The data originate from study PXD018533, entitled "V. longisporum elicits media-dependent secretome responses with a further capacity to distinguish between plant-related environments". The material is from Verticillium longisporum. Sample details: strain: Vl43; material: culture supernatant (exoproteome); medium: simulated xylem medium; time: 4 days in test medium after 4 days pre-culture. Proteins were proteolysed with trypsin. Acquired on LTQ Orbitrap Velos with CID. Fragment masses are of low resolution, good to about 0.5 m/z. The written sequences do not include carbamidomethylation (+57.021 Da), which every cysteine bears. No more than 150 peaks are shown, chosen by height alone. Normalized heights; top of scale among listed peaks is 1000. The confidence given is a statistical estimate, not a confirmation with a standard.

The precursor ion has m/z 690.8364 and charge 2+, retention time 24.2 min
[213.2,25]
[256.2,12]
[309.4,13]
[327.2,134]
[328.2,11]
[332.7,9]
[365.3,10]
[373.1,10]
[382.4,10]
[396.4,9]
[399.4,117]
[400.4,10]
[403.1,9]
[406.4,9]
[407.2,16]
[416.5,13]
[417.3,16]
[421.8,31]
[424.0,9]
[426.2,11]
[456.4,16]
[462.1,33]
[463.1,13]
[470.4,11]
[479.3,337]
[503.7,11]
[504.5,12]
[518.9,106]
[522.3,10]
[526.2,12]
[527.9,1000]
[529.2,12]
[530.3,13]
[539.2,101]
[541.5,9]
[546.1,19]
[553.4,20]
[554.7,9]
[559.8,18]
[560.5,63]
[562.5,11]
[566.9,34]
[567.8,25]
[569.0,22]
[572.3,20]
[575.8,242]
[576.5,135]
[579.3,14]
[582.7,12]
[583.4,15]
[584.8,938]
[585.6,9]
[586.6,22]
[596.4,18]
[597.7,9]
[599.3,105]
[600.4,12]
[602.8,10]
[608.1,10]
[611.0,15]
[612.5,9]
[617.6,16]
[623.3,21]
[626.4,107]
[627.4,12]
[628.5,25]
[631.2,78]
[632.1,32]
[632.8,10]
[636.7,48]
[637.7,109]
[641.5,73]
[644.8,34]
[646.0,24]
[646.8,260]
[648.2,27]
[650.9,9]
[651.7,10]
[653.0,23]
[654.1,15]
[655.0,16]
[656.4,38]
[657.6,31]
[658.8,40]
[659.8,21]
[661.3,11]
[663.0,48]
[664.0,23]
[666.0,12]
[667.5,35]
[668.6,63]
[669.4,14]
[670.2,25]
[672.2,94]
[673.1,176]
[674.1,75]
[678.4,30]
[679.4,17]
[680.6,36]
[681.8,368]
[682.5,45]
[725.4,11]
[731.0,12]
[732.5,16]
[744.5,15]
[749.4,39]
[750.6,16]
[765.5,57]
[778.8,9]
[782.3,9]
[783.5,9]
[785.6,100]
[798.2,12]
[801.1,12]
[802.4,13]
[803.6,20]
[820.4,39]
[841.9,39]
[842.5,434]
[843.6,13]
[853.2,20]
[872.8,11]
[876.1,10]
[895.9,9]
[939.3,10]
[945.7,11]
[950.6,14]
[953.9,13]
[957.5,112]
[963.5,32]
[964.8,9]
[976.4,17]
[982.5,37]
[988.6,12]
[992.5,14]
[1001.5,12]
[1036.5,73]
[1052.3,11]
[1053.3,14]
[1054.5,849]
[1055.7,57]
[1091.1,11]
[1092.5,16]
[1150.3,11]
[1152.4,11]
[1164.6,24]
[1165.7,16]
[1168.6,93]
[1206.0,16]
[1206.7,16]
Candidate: VINPN[Deamidated]GWAESHR
Reliability: 99%
PTMs: deamidation on N5; Molecular formula: C60H89N19O19; Calculated monoisotopic mass: 1379.6582 Da; Mass error: +0.0 ppm; Intensity explained: 63%; Cleavages seen: 8 of 11; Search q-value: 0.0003; Precursor neutral mass: 1379.658 Da; Residues whose order the peaks leave open: A8-E9, S10-R12
Fragment assignments: 399.4 -> y3, 599.3 -> y5, 785.6 -> y6, 842.5 -> y7, 421.8 -> y7 2+, 957.5 -> y8, 479.3 -> y8 2+, 1054.5 -> y9, 527.9 -> y9 2+, 1168.6 -> y10, 584.8 -> y10 2+, 641.5 -> y11 2+, 213.2 -> b2, 327.2 -> b3, 539.2 -> b5, 982.5 -> b9, 1036.5 -> y9-H2O, 518.9 -> y9-H2O 2+, 575.8 -> y10-H2O 2+, 765.5 -> b7-NH3, 681.8 -> precursor-H2O 2+, 400.4 -> y3 isotope, 600.4 -> y5 isotope, 843.6 -> y7 isotope, 1055.7 -> y9 isotope